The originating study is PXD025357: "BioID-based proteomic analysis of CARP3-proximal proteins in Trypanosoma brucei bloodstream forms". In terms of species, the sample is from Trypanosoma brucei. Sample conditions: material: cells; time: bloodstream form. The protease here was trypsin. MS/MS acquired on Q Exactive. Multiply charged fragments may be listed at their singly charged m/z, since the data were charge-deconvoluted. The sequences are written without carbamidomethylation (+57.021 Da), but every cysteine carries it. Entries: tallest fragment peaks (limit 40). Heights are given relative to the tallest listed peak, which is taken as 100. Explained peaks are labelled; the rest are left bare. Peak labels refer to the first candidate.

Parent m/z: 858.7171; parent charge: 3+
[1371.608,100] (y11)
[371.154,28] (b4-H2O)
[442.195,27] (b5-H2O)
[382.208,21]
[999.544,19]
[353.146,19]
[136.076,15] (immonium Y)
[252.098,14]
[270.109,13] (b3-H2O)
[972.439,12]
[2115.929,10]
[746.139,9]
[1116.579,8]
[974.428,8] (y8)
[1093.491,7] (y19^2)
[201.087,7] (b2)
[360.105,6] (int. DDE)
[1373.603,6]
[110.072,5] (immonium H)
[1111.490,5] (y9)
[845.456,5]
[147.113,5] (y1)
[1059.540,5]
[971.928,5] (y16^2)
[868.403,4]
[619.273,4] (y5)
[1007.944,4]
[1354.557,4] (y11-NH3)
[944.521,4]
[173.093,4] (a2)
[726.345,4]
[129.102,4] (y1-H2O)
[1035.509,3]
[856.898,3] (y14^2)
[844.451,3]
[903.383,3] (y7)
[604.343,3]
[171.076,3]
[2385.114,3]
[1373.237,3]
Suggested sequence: (+42.01)-ASSTATADDELVPYHAFHNNDEK - probable
Modifications: acetylation on the N-terminus; Elemental formula: C110H160N30O42; Calculated monoisotopic mass: 2573.1306 Da; Precursor mass error: -0.5 ppm; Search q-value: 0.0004; Precursor neutral mass: 2573.129 Da